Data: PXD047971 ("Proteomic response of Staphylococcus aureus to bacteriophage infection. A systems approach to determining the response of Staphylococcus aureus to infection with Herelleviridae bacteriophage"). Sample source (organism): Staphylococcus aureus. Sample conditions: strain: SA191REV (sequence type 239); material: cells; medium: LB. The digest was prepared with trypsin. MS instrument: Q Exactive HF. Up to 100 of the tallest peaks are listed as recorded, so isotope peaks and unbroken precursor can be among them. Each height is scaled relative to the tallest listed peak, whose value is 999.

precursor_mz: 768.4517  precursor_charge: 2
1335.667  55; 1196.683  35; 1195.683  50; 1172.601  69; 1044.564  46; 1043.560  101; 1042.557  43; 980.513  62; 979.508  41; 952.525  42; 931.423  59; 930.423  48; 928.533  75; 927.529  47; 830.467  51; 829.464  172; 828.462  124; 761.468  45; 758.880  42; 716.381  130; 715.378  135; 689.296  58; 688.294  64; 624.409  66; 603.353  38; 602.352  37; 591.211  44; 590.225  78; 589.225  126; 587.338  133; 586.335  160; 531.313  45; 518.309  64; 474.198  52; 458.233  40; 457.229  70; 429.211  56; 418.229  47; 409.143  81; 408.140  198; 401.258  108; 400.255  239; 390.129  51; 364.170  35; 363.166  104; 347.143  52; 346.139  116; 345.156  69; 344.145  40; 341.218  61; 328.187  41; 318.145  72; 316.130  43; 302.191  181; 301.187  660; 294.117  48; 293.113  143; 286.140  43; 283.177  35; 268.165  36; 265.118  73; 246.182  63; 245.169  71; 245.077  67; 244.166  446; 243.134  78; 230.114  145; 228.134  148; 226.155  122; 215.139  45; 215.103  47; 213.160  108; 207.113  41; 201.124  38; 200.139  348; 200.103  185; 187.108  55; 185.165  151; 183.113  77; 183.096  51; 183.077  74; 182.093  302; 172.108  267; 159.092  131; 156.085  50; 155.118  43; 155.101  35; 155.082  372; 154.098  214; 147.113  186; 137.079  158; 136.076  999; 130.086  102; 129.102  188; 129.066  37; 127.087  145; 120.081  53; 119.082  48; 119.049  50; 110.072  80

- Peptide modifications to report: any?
  No, there is none to report.

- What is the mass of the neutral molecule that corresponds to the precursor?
  1534.889 Da, from (m/z − 1.00728) × 2.

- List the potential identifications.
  {"NLLGTYLHGPILPK": 0.99}

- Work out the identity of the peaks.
  110.072 [immonium H]; 129.102 [y1-H2O]; 130.086 [y1-NH3]; 136.076 [immonium Y]; 137.079 [immonium Y M+1]; 147.113 [y1]; 200.139 [a2]; 226.155 [y2-H2O]; 228.134 [b2]; 244.166 [y2]; 245.169 [y2 M+1]; 268.165 [int(GPI)]; 341.218 [b3]; 624.409 [y6]; 761.468 [y7]; 1195.683 [y11]; 1196.683 [y11 M+1]
Likely co-fragmented peptide: QAYEDVIEWVGPK/2 at m/z 767.38, with 200.103 [b2]; 301.187 [y3]; 363.166 [b3]; 400.255 [y4]; 586.335 [y5]; 715.378 [y6]; 828.462 [y7]; 927.529 [y8]; 1042.557 [y9]